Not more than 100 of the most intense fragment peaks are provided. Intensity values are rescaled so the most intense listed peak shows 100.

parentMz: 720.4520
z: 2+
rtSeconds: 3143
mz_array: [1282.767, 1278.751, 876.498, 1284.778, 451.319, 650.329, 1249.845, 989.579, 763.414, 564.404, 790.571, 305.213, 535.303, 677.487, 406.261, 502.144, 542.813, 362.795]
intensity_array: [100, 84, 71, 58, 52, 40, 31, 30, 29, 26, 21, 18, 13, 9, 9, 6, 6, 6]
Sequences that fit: {"[TMTpro]-TEDIIIK[TMTpro]": "probable"}
Mods: a TMTpro tag on the N-terminus and a TMTpro tag on K7; Mass error: +0.2 ppm; Precursor neutral mass: 1438.889 Da; Order not fixed by the main ion series: none
Peak labels:
876.498 b(5)
451.319 y(1)
650.329 b(3)
989.579 b(6)
763.414 b(4)
564.404 y(2)
790.571 y(4)
305.213 intact tag
535.303 b(2)
677.487 y(3)
406.261 b(1)

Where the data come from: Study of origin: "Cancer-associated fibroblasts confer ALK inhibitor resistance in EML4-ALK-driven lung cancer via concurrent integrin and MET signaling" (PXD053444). The sample was prepared from Homo sapiens. Sample conditions: run type: fraction series; extract: whole proteome (no phospho-enrichment); tmt channels: vehicle (DMSO) or ALK inhibitor (AL1), monoculture or coculture with fibroblasts, 4 replicates each; fraction: 12. The proteins underwent trypsin digestion. Recorded on Q Exactive.